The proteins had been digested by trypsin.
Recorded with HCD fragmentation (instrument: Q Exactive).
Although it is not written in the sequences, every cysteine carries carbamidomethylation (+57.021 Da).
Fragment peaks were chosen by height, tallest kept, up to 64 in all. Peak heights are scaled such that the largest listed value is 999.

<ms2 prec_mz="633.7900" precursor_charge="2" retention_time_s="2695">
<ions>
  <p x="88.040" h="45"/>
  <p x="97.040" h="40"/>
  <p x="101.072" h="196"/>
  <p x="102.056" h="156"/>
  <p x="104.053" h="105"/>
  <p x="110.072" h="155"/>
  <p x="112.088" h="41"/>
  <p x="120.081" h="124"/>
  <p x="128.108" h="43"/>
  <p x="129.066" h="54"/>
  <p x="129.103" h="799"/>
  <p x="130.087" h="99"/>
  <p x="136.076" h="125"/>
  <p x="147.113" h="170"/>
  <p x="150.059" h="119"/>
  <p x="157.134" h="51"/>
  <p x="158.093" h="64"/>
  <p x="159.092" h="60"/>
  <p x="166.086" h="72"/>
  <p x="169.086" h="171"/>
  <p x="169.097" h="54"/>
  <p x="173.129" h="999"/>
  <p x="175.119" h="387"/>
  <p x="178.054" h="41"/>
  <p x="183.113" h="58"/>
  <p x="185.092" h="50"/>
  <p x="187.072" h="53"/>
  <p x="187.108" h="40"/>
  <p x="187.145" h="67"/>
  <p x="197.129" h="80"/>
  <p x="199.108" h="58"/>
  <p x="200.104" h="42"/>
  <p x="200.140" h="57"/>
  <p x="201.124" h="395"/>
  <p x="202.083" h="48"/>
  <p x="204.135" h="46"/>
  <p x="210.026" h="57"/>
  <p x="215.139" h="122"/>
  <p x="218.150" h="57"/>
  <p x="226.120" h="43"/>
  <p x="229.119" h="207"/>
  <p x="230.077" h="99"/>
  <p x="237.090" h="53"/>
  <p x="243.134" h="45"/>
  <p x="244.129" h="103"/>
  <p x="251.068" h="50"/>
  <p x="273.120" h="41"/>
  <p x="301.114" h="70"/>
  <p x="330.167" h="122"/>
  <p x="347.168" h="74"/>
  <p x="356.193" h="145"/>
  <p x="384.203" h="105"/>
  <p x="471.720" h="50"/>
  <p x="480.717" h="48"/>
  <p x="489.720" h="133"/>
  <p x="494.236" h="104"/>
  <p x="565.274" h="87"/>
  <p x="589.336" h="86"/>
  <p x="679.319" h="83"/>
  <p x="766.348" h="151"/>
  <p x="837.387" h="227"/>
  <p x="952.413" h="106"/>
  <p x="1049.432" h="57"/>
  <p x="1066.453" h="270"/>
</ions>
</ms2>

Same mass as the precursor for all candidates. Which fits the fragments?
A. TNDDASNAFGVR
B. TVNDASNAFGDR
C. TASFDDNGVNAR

B, TVNDASNAFGDR. Matches (b and y ions) = 1 for A, 10 for B and 1 for C.

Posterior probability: 99%
Assigned peaks:
88.040  immonium D
112.088  immonium R-NH3
120.081  immonium F
158.093  y1-NH3+
173.129  a2+
175.119  y1+
183.113  b2-H2O+
187.072  internal-DA
201.124  b2+
202.083  internal-SN
230.077  internal-ND
273.120  y2-NH3+
301.114  internal-NDA
347.168  y3+
494.236  y4+
565.274  y5+
679.319  y6+
766.348  y7+
837.387  y8+
952.413  y9+
1049.432  y10-NH3+
1066.453  y10+